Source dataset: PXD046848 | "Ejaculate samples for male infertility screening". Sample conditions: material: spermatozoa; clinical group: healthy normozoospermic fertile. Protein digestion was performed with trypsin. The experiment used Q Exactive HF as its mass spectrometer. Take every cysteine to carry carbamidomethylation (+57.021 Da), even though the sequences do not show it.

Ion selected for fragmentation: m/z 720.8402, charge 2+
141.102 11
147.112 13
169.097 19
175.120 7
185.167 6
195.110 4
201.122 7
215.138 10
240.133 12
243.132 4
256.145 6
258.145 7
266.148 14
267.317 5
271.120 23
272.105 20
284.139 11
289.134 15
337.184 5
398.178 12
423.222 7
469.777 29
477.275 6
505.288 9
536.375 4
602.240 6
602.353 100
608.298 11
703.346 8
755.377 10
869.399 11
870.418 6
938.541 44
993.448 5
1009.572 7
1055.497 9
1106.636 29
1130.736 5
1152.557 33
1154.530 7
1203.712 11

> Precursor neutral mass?
1439.666 Da, i.e. (m/z − 1.00728) × 2.

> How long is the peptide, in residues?
11 amino acid residues.

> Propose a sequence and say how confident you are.
CKPWNFGQFEK - secure, 99%

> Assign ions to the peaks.
y1 147.112; y3 423.222; y5 608.298; y6 755.377; y7 869.399; y8 1055.497; y9 1152.557; b2 289.134; y2-H2O 258.145; b2-H2O 271.120; b2-NH3 272.105

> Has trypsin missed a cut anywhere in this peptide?
No missed cleavages.

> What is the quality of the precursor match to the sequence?
The computed m/z is 720.8401; the error is therefore +0.2 ppm.